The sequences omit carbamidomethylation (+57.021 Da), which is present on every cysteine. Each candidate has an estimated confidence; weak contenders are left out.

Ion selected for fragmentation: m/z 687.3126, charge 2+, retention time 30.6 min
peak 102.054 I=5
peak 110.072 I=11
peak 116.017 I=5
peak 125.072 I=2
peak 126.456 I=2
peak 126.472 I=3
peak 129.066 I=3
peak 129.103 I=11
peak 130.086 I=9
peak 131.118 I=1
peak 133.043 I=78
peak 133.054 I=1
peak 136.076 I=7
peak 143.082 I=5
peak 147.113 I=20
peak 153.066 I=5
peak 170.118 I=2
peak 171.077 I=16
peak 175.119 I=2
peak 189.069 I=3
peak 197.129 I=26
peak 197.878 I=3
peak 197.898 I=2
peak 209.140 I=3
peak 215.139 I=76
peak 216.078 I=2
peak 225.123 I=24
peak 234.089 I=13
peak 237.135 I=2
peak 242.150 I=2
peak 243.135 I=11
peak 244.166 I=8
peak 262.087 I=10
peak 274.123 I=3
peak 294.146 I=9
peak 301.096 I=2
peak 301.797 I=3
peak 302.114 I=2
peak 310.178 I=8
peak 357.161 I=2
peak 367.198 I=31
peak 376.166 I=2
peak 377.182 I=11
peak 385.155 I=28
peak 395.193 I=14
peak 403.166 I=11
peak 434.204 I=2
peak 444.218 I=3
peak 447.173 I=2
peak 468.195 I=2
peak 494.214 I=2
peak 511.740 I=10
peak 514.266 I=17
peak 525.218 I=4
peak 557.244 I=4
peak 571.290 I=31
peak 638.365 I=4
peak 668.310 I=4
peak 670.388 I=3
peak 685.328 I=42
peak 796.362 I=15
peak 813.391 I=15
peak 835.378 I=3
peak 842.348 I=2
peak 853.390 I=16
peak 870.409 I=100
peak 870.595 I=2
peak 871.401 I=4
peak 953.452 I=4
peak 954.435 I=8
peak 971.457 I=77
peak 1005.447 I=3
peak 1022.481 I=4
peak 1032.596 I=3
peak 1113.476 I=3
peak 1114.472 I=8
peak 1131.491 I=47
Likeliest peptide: ELCTGQNGFGYK (confidence 0.99)
Modified residues: only the fixed ones
Calculated monoisotopic mass: 1372.6082 Da
Error: +1.8 ppm
Intensity explained: 78%
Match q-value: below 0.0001
Source protein: Peptidyl-prolyl cis-trans isomerase (SMACR_01404, A0A8S8ZUD7)
Protein's organism: Sordaria macrospora
Measured neutral mass: 1372.611 Da
Order not fixed by the main ion series: E1-L2
Peak identities: 870.409: y8, 133.043: imm(C(cam)), 971.457: y9, 215.139: a2, 1131.491: y10, 685.328: y6, 571.290: y5, 367.198: y3, 385.155: b3-H2O, 225.123: b2-H2O, 147.113: y1, 514.266: y4, 853.390: y8-NH3, 813.391: y7, 796.362: y7-NH3, 234.089: CT-CO internal, 243.135: b2, 129.103: y1-H2O, 403.166: b3, 262.087: CT internal, 130.086: y1-NH3, 954.435: y9-NH3, 1114.472: y10-NH3, 310.178: y2, 136.076: imm(Y), 102.054: a1, 953.452: y9-H2O, 668.310: y6-NH3, 557.244: y10-H2O^2, 274.123: LC internal, 1113.476: y10-H2O, 842.348: b8-H2O

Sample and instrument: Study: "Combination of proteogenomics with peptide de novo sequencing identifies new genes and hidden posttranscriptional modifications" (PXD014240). Source species: Sordaria macrospora. Recorded for this sample: strain: R19027 (wild type); genotype: wild type; genome: PRJNA391581; material: mycelium; time: 7 days; medium: BMM liquid medium; method: trypsin digestion, pH 8. Peptides were generated by digestion with trypsin.